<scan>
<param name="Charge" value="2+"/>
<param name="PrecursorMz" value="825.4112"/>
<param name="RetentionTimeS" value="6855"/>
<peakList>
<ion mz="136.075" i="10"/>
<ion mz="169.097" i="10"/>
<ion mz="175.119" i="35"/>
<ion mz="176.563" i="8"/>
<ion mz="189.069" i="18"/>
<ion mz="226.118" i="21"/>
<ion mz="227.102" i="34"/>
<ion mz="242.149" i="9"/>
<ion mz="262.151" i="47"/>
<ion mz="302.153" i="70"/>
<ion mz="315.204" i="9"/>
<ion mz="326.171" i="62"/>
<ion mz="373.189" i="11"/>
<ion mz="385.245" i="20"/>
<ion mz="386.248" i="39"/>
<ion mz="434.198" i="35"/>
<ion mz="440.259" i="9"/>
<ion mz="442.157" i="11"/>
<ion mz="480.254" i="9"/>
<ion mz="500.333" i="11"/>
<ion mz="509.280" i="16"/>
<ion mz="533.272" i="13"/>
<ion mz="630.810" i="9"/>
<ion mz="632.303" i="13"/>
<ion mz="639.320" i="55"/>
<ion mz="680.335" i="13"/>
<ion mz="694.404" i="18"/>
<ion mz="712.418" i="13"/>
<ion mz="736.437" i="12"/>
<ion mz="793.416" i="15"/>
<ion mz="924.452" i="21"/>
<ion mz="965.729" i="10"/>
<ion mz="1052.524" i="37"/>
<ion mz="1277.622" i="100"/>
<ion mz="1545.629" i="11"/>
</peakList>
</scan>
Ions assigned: y1 +R = 175.119 | y2 +S = 262.151 | y4 +GD = 434.198 | y5 +V = 533.272 | y6 +F = 680.335 | y7 +L = 793.416 | y8 +M = 924.452 | y9 +Q = 1052.524 | y11 +PQ = 1277.622 | y11++ = 639.320 | b2 +MG = 189.069 | b3 +I = 302.153 | b4 +A = 373.189 | y11-NH3++ = 630.810 | int. AP = 169.097 | int. PQ = 226.118 | int. GIA = 242.149
ID: MGIAPQQMLFVGDSR [99%]
Molecular formula: C71H116N20O21S2 | Theoretical neutral mass: 1648.8065 Da | Precursor error: +0.8 ppm | Matched intensity: 62% | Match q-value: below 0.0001 | Neutral mass: 1648.808 Da

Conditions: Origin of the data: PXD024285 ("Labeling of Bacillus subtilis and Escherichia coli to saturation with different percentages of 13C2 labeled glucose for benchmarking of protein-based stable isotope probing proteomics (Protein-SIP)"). The study covers Escherichia coli and Bacillus subtilis subsp. subtilis 6051-HGW. Sample details: strain: K12; material: cells; medium: M9 minimal medium with glucose; treatment: glucose-2-13C labeling; dose: 0% 13C2 glucose (natural abundance). Digestion: trypsin. The measurements used Q Exactive Plus as the mass spectrometer and HCD for fragmentation.